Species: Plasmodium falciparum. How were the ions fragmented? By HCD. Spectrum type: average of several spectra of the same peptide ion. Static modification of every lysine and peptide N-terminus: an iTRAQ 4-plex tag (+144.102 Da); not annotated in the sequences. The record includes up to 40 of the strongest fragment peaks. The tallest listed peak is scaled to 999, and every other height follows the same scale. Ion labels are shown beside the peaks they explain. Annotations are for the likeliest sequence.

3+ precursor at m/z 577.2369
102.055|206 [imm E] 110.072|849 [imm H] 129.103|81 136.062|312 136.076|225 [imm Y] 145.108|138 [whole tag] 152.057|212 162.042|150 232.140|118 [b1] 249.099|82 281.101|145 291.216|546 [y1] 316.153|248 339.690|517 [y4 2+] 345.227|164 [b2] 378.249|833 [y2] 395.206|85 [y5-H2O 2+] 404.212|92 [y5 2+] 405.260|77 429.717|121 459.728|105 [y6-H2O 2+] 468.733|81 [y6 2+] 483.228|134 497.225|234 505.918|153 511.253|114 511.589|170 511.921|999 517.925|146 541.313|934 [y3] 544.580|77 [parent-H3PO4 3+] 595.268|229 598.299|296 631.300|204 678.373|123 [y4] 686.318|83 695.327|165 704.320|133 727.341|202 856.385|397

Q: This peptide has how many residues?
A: Its length is 11 residues.

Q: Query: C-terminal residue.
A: K, that is, lysine.

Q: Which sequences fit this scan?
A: SIS[+79.9663]S[+79.9663]DEEHYSK
Confidence: high

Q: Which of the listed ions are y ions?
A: y1, y2, y3, y4, y5 and y6.

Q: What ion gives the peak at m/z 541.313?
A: For m/z 541.313, the assignment is y3: the last 3 residues (YSK), charge 1+.

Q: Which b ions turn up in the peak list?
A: b1 and b2.